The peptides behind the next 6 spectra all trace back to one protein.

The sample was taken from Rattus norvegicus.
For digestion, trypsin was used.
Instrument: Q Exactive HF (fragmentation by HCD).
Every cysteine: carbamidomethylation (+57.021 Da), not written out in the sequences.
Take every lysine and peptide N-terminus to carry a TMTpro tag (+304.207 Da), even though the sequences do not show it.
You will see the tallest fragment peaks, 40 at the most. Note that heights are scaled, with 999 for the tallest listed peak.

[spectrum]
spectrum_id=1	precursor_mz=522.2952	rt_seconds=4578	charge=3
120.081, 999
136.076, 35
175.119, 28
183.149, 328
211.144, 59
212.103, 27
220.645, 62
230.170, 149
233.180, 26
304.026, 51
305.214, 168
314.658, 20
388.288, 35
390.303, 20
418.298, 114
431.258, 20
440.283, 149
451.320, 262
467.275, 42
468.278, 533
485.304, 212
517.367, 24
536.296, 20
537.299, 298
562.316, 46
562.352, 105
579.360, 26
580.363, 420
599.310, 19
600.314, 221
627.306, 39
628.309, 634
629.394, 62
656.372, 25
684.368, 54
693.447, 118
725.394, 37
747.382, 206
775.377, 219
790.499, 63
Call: YCFPIEK (0.99)
Explained peaks:
451.320	y1
580.363	y2
693.447	y3
790.499	y4
468.278	b1
628.309	b2
775.377	b3
562.352	y2-H2O
440.283	a1
600.314	a2
747.382	a3
183.149	internal PI-CO
211.144	internal PI
120.081	Imm-F
136.076	Imm-Y
305.214	cleaved tag

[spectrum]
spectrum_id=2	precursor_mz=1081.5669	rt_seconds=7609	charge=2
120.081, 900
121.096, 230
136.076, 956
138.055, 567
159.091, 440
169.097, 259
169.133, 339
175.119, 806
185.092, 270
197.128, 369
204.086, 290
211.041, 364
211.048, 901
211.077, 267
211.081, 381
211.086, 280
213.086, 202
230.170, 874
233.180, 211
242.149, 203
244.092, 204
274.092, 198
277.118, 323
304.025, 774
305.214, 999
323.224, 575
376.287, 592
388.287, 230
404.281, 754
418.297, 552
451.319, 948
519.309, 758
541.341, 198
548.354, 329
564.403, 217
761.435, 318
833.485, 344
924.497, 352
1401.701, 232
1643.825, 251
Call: VDLEYFEEGVEFLLR (0.99)
Explained peaks:
175.119	y1
548.354	y4
833.485	y7
1401.701	y11
1643.825	y13
404.281	b1
519.309	b2
761.435	b4
924.497	b5
376.287	a1
120.081	Imm-F
136.076	Imm-Y
305.214	cleaved tag

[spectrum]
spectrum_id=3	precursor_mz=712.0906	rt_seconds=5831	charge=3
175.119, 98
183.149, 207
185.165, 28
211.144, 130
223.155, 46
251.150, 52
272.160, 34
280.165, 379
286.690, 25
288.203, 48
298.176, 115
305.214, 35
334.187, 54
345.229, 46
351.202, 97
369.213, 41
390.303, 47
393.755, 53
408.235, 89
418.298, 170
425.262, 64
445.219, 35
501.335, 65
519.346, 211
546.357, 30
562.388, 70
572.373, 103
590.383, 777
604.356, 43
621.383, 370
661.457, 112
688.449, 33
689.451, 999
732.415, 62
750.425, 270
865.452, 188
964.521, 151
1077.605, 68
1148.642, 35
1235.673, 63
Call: LTAVPLSALVDEPVHIR (0.99)
Explained peaks:
175.119	y1
288.203	y2
425.262	y3
621.383	y5
750.425	y6
865.452	y7
964.521	y8
1077.605	y9
1148.642	y10
1235.673	y11
418.298	b1
519.346	b2
590.383	b3
689.451	b4
408.235	y3-NH3
604.356	y5-NH3
732.415	y6-H2O
501.335	b2-H2O
572.373	b3-H2O
390.303	a1
562.388	a3
661.457	a4
183.149	internal PL-CO
211.144	internal PL
223.155	internal HI-CO
251.150	internal HI
272.160	internal TAV
280.165	internal PLS-H2O
298.176	internal PLS
334.187	internal PVH
369.213	internal TAVP
305.214	cleaved tag

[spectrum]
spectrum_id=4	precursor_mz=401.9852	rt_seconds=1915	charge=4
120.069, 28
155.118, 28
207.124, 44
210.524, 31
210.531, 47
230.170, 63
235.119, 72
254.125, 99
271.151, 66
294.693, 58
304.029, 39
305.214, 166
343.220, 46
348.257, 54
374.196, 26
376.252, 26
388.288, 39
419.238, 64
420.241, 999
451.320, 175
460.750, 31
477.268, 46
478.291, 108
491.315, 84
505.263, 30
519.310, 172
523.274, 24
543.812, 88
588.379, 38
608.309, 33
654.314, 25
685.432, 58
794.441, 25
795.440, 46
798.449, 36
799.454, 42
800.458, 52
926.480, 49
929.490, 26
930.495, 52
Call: DVMNRPHK (0.99)
Explained peaks:
451.320	y1
588.379	y2
294.693	y2^2
685.432	y3
343.220	y3^2
478.291	y5^2
543.812	y6^2
420.241	b1
519.310	b2
460.750	b5^2
491.315	a2
207.124	internal PH-CO
235.119	internal PH
271.151	internal NR
505.263	internal NRPH
305.214	cleaved tag

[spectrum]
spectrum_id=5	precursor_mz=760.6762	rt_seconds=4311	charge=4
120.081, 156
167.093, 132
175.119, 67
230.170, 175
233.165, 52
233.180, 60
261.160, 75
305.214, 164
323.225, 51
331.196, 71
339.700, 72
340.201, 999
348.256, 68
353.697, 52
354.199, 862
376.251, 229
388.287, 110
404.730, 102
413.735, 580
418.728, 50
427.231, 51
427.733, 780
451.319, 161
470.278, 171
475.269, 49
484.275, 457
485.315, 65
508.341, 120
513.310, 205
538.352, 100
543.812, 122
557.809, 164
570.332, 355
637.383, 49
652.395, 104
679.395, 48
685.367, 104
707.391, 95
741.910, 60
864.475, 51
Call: AHGHFLFVVGEDDKNLNSK (0.99)
Explained peaks:
451.319	y1
538.352	y2
652.395	y3
864.475	y10^2
376.251	b1
513.310	b2
570.332	b3
707.391	b4
354.199	b4^2
427.733	b5^2
484.275	b6^2
557.809	b7^2
418.728	b5-H2O^2
475.269	b6-H2O^2
348.256	a1
485.315	a2
679.395	a4
233.165	internal FL-CO
261.160	internal FL
120.081	Imm-F
305.214	cleaved tag

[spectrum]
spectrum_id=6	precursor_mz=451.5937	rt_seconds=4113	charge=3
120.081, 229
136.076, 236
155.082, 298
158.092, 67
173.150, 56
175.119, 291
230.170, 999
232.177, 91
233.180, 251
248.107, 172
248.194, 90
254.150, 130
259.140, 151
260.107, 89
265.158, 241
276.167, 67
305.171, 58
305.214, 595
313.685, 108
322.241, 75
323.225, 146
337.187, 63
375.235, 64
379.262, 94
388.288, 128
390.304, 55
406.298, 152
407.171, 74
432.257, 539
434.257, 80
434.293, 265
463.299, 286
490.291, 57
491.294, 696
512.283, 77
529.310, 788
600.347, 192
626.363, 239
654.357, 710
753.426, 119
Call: WYVAPGVTR (0.99)
Explained peaks:
175.119	y1
276.167	y2
375.235	y3
432.257	y4
529.310	y5
265.158	y5^2
600.347	y6
491.294	b1
654.357	b2
753.426	b3
158.092	y1-NH3
259.140	y2-NH3
512.283	y5-NH3
463.299	a1
626.363	a2
155.082	internal PG
254.150	internal PGV
136.076	Imm-Y
305.214	cleaved tag

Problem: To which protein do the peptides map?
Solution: Bile acid-CoA:amino acid N-acyltransferase (Baat, Q63276).

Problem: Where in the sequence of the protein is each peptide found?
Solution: LTAVPLSALVDEPVHIR (4-20), DVMNRPHK (95-102), WYVAPGVTR (131-139), VDLEYFEEGVEFLLR (206-220), YCFPIEK (309-315), AHGHFLFVVGEDDKNLNSK (316-334).

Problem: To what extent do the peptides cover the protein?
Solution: 18% coverage, from 75 of 420 residues.